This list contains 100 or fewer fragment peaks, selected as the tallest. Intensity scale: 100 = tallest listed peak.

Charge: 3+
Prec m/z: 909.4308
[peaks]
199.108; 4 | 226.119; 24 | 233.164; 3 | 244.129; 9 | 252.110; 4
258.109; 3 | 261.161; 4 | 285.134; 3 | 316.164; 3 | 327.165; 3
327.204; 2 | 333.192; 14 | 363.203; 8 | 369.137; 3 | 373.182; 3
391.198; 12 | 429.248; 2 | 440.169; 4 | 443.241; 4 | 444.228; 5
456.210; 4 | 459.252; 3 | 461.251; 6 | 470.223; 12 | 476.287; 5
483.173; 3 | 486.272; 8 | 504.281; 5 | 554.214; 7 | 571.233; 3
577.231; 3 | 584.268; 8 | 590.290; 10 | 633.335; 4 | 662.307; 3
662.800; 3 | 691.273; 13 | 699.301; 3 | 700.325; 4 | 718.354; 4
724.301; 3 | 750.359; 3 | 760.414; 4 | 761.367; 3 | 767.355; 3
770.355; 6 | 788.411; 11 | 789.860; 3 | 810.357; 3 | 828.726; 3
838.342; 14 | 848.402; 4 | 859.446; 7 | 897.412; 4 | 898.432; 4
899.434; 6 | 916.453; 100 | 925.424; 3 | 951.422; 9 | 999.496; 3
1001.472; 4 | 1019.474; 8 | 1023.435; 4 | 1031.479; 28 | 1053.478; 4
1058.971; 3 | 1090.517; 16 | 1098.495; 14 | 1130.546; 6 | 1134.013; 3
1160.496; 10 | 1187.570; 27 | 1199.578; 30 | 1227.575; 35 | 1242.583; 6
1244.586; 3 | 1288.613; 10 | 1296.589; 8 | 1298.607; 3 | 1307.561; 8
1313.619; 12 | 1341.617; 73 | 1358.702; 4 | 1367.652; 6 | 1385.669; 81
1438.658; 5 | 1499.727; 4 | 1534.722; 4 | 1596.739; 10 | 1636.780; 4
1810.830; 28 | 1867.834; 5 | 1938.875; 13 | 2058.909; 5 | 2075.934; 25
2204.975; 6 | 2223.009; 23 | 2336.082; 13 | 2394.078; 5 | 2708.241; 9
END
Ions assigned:
333.192: y2+
461.251: y3+
590.290: y4+
718.354: y5+
916.453: y7+
1031.479: y8+
1130.546: y9+
1187.570: y10+
1288.613: y11+
1385.669: y12+
1499.727: y13+
750.359: y13++
1636.780: y14+
1867.834: y16+
1938.875: y17+
2075.934: y18+
2223.009: y19+
2336.082: y20+
244.129: b3+
391.198: b4+
504.281: b5+
788.411: b7+
859.446: b8+
1019.474: b9+
1090.517: b10+
1227.575: b11+
1341.617: b12+
1438.658: b13+
770.355: b14++
1596.739: b15+
848.402: b16++
1810.830: b17+
2394.078: b22+
316.164: y2-NH3+
443.241: y3-H2O+
444.228: y3-NH3+
898.432: y7-H2O+
899.434: y7-NH3+
1367.652: y12-H2O+
925.424: y16-H2O++
2058.909: y18-NH3+
2204.975: y19-H2O+
226.119: b3-H2O+
373.182: b4-H2O+
486.272: b5-H2O+
633.335: b6-H2O+
1001.472: b9-H2O+
662.307: b12-H2O++
662.800: b12-NH3++
789.860: b15-H2O++
897.412: b17-NH3++
363.203: a4+
476.287: a5+
760.414: a7+
1199.578: a11+
1313.619: a12+
199.108: int(PT)
233.164: int(FL-CO)
252.110: int(HN)
258.109: int(QE)
261.161: int(FL)
285.134: int(FH)
327.165: int(PTQ)
440.169: int(HAC[+57.0215]A)
456.210: int(PTQE)
470.223: int(PTGVD)
483.173: int(C[+57.0215]AHN)
584.268: int(PTQEQ)
Candidate: GSVFLFHAC[+57.0215]AHNPTGVDPTQEQWK
Assignment confidence: 0.99
PTMs: carbamidomethylation on C9
Molecular formula: C122H176N34O36S
Monoisotopic mass: 2725.2707 Da
Precursor mass error: -0.1 ppm
Matched intensity: 83%
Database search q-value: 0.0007
Residues whose order the peaks leave open: G1-V3, P18-T19, W23-K24

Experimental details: Sample source (organism): Verticillium dahliae JR2. Sample conditions: strain: JR2; material: mycelium; medium: simulated xylem medium; time: 2 days; extract: GFP pull-down eluate. Cleavage enzyme: trypsin. The peptides were measured on Q Exactive HF. These are deconvoluted peaks, so an ion of higher charge, the precursor included, can appear at its 1+ m/z.